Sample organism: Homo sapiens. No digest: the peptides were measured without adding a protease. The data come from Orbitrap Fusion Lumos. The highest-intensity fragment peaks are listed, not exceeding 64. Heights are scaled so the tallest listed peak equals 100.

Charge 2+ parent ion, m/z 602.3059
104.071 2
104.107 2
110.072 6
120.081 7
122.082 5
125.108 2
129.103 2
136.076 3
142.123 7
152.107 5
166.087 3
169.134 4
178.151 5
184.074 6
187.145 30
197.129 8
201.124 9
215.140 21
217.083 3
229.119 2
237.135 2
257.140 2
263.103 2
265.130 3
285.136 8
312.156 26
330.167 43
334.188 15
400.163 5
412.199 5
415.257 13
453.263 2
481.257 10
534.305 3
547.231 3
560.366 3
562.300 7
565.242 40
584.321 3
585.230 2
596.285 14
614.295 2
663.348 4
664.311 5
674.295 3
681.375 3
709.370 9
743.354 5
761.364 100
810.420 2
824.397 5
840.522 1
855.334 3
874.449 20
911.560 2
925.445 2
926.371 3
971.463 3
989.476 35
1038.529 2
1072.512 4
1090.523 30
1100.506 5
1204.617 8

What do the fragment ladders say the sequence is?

The precursor at m/z 602.3059 with charge 2+ has a neutral mass of 1202.597 Da.

y-ion ladder, read starting at the C-terminus, from H2O plus a proton (19.018):
y1 166.087: +147.069 = F
y ion 565.242: +399.155 = residues not identified by this step
y ion 664.311: +99.069 = V
y ion 761.364: +97.053 = P
y ion 874.449: +113.085 = L/I
y ion 989.476: +115.027 = D
y ion 1090.523: +101.047 = T
Gap from the last y ion to MH+: 113.08 = L/I

b-ion series, N-terminus onward, starting at 1.007 (a proton):
b2 215.140: +214.133 = tentatively L/I + T, order unknown
b3 330.167: +115.027 = D
b ion 1038.529: +708.362 = residues not identified by this step
Interval from the last b ion to the full peptide (MH+ less H2O): 147.06 = F

These singly charged ions give only part of the sequence: LTDLPV<399.155>F. L is written for L/I.

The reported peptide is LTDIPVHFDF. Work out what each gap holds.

- HFD: calculated 399.154, observed 399.155
Its calculated mass is 1202.597 Da, and the precursor gives 1202.597.

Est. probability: 99%
Identified fragments: 166.087 -> y1 | 565.242 -> y4 | 664.311 -> y5 | 761.364 -> y6 | 874.449 -> y7 | 989.476 -> y8 | 1090.523 -> y9 | 215.140 -> b2 | 330.167 -> b3 | 1038.529 -> b9 | 263.103 -> y2-H2O | 547.231 -> y4-H2O | 743.354 -> y6-H2O | 971.463 -> y8-H2O | 1072.512 -> y9-H2O | 197.129 -> b2-H2O | 312.156 -> b3-H2O | 187.145 -> a2 | 201.124 -> int(DI-CO) | 217.083 -> int(TD) | 229.119 -> int(DI) | 237.135 -> int(VH) | 257.140 -> int(HF-CO) | 285.136 -> int(HF) | 334.188 -> int(PVH) | 400.163 -> int(HFD) | 481.257 -> int(PVHF) | 596.285 -> int(PVHFD) | 110.072 -> Imm-H | 120.081 -> Imm-F